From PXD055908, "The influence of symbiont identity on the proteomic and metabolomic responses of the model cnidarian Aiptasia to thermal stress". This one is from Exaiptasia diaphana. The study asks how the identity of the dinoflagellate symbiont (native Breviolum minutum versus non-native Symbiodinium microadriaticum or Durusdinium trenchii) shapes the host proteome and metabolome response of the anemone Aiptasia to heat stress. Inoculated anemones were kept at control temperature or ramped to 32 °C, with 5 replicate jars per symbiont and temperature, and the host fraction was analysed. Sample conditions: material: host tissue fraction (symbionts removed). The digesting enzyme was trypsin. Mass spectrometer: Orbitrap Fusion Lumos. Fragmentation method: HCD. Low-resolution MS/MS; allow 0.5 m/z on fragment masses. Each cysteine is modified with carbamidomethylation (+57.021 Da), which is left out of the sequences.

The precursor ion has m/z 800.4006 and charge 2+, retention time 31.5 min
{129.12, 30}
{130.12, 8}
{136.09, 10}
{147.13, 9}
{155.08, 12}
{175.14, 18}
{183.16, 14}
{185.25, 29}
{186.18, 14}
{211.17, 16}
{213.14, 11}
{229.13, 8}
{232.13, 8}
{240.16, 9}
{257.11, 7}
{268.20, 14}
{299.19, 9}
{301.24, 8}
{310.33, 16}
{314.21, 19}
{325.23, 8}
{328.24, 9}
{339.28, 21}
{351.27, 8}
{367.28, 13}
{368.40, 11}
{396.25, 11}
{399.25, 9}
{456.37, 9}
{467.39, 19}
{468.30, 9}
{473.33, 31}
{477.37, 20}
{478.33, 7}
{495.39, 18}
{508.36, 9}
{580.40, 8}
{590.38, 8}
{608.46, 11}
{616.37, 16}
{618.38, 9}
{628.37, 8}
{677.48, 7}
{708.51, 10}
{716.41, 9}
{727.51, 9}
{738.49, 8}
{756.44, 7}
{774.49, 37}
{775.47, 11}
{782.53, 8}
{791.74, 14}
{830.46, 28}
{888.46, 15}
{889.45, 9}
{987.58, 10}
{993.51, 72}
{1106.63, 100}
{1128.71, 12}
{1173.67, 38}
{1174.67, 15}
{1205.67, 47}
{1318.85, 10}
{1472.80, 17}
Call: GAQGIGEVNPSLSQDK
Confidence: 99%
Molecular formula: C66H110N20O26
Calculated monoisotopic mass: 1598.7900 Da
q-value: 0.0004
Neutral mass: 1598.787 Da
Order not shown by the fragments: G1-A2, G6-E7, S13-D15
Interpreted peaks: b2 (129.12), y1 (147.13), a3 (229.13), b3-NH3 (240.16), b3 (257.11), b4 (314.21), a5 (399.25), a6 (456.37), b6-NH3 (467.39), y4 (477.37), y4 M+1 (478.33), y5 (590.38), y6 (677.48), y7-H2O (756.44), y7 (774.49), y7 M+1 (775.47), precursor-H2O²⁺ (791.74), y8 (888.46), y8 M+1 (889.45), y9 (987.58), b11-NH3 (993.51), b12-NH3 (1106.63), y11 (1173.67), y11 M+1 (1174.67)